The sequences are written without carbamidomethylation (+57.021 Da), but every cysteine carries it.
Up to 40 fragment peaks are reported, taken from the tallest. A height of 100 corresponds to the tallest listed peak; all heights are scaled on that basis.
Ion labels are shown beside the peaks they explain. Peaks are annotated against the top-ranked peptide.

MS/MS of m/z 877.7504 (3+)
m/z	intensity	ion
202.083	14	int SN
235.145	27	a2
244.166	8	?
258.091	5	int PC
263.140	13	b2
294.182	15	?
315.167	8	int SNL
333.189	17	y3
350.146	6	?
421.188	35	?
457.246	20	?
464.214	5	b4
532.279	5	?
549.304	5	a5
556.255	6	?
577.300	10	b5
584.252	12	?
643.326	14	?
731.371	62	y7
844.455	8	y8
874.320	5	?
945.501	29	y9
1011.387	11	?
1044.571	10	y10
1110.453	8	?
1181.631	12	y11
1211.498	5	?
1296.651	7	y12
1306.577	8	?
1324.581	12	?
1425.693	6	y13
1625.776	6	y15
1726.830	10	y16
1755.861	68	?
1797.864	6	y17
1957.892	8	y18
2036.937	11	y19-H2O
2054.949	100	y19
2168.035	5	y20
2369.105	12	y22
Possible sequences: {"YVSNLPCATAEEDHVTIPVSDGTR": "almost certain"}
Calculated mass: 2630.2282 Da | Precursor mass error: +0.4 ppm | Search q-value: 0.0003 | Stretches of unproven order: Y1-V2, S3-N4, A10-E11, P18-D21, G22-R24

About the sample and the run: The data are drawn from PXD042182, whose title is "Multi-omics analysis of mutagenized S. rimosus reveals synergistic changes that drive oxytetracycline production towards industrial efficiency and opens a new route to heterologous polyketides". The biological source of the sample is Streptomyces rimosus subsp. rimosus. Sample details: material: cells. Digestion protease: trypsin. The data come from Q Exactive HF. The software merged each recognised isotope cluster into one peak at charge 1.